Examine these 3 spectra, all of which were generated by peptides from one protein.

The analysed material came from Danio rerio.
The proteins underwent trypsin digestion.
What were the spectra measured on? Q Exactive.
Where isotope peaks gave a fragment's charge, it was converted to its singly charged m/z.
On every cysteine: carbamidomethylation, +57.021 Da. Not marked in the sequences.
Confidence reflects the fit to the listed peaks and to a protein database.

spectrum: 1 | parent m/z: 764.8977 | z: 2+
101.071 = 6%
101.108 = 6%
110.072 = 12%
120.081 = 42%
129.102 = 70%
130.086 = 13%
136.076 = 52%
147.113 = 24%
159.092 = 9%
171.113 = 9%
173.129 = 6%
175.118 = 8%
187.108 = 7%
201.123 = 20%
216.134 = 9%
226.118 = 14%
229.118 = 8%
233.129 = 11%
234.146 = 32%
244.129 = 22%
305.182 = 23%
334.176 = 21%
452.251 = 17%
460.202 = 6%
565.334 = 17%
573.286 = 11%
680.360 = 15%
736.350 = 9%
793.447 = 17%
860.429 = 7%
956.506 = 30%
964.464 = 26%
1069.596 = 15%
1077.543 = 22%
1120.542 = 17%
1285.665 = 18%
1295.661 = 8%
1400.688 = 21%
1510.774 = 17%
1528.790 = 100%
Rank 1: KDSELYLDLFASK
Match confidence: very strong
Annotation:
  101.108 a_1+
  120.081 imm F
  129.102 y_1-H2O+
  130.086 y_1-NH3+
  136.076 imm Y
  147.113 y_1+
  201.123 internal LD-CO
  216.134 a_2+
  226.118 b_2-H2O+
  229.118 internal LD
  234.146 y_2+
  244.129 b_2+
  305.182 y_3+
  452.251 y_4+
  460.202 b_4+
  565.334 y_5+
  573.286 b_5+
  680.360 y_6+
  736.350 b_6+
  793.447 y_7+
  956.506 y_8+
  964.464 b_8+
  1069.596 y_9+
  1077.543 b_9+
  1285.665 y_11+
  1295.661 b_11+
  1400.688 y_12+
  1528.790 p+

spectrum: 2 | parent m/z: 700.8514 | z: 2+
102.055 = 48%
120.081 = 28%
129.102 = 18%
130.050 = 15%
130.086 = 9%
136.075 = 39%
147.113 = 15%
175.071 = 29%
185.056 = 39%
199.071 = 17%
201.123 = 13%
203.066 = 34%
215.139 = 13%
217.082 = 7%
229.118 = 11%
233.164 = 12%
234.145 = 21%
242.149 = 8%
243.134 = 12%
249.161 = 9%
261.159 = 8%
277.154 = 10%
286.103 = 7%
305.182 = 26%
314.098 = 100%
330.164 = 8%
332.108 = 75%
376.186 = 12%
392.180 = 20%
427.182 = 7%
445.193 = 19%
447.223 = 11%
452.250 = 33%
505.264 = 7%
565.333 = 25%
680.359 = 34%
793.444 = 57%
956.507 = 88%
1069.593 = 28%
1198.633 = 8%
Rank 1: DSELYLDLFASK
Match confidence: very strong
Annotation:
  102.055 imm E
  120.081 imm F
  129.102 y_1-H2O+
  130.086 y_1-NH3+
  136.075 imm Y
  147.113 y_1+
  175.071 a_2+
  185.056 b_2-H2O+
  199.071 internal SE-H2O
  201.123 internal LD-CO
  203.066 b_2+
  215.139 internal EL-CO
  217.082 internal SE
  229.118 internal LD
  233.164 internal LF-CO
  234.145 y_2+
  243.134 internal EL
  249.161 internal LY-CO
  261.159 internal LF
  277.154 internal LY
  305.182 y_3+
  314.098 b_3-H2O+
  330.164 internal SEL
  332.108 b_3+
  376.186 internal DLF
  392.180 internal YLD
  427.182 b_4-H2O+
  445.193 b_4+
  447.223 internal DLFA
  452.250 y_4+
  505.264 internal LYLD
  565.333 y_5+
  680.359 y_6+
  793.444 y_7+
  956.507 y_8+
  1069.593 y_9+
  1198.633 y_10+

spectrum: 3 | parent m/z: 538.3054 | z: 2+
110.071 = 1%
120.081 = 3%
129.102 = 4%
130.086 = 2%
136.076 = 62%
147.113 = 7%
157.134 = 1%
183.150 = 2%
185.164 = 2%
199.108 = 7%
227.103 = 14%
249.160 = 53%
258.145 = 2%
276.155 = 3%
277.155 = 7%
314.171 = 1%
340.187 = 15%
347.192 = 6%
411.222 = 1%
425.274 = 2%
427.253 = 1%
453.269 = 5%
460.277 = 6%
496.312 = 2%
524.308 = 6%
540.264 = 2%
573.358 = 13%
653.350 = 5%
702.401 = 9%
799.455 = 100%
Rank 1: YLPELLAEK
Match confidence: very strong
Annotation:
  129.102 y_1-H2O+
  130.086 y_1-NH3+
  136.076 imm Y
  147.113 y_1+
  199.108 internal PE-CO
  227.103 internal PE
  249.160 a_2+
  258.145 y_2-H2O+
  276.155 y_2+
  277.155 b_2+
  314.171 internal LAE
  340.187 internal LPE
  347.192 y_3+
  427.253 internal ELLA
  453.269 internal LPEL
  460.277 y_4+
  524.308 internal PELLA
  573.358 y_5+
  653.350 internal PELLAE
  702.401 y_6+
  799.455 y_7+

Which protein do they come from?
KH domain-containing, RNA-binding, signal transduction-associated protein 1 (khdrbs1a, Q6NW56).

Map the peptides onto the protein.
YLPELLAEK (17-25), KDSELYLDLFASK (53-65), DSELYLDLFASK (54-65).

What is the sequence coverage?
Coverage: 22 of 370 residues, 6%.